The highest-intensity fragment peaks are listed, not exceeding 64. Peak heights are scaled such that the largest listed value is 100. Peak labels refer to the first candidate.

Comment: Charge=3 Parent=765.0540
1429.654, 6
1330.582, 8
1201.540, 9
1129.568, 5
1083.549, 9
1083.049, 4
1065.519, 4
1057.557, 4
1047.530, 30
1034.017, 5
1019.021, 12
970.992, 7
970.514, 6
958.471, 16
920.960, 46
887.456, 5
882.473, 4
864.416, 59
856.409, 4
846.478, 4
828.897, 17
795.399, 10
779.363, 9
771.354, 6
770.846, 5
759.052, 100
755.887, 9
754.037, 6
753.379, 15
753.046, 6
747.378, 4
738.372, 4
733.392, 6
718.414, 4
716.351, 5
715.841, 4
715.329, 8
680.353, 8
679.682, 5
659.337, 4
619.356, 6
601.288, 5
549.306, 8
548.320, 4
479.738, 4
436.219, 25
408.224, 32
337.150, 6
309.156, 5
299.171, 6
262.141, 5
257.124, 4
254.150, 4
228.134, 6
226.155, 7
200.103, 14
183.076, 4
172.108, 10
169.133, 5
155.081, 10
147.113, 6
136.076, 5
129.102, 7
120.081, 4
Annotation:
147.113 → y1
262.141 → y2
738.372 → y6
795.399 → y7
958.471 → y8
479.738 → y8(2+)
1201.540 → y10
1330.582 → y11
1429.654 → y12
715.329 → y12(2+)
779.363 → y13(2+)
828.897 → y14(2+)
864.416 → y15(2+)
920.960 → y16(2+)
1019.021 → y18(2+)
679.682 → y18(3+)
1047.530 → y19(2+)
1083.049 → y20(2+)
200.103 → b2
257.124 → b3
129.102 → y1-H2O
770.846 → y13-NH3(2+)
183.076 → b2-NH3
337.150 → b4-NH3
436.219 → b5-NH3
548.320 → b6-H2O
549.306 → b6-NH3
619.356 → b7-H2O
718.414 → b8-H2O
846.478 → b9-H2O
1065.519 → b20-NH3(2+)
172.108 → a2
759.052 → parent-H2O(3+)
155.081 → int(GP)
228.134 → int(VQ)
254.150 → int(GPV)
299.171 → int(AVQ)
120.081 → F immonium
136.076 → Y immonium
771.354 → y13-NH3(2+)+i
1083.549 → y20(2+)+i
Proposed peptide: QAGPVIAVQVENEYGSFNKDK
Match confidence: 99%
Mass error: +0.7 ppm | Matched intensity: 76% | Bonds covered: 15 of 20 | Precursor neutral mass: 2292.140 Da | Order not shown by the fragments: P4-V5, N12-E13, S16-K19

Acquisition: Sample conditions: run type: standard. These are HCD spectra. Source: synthetic peptides.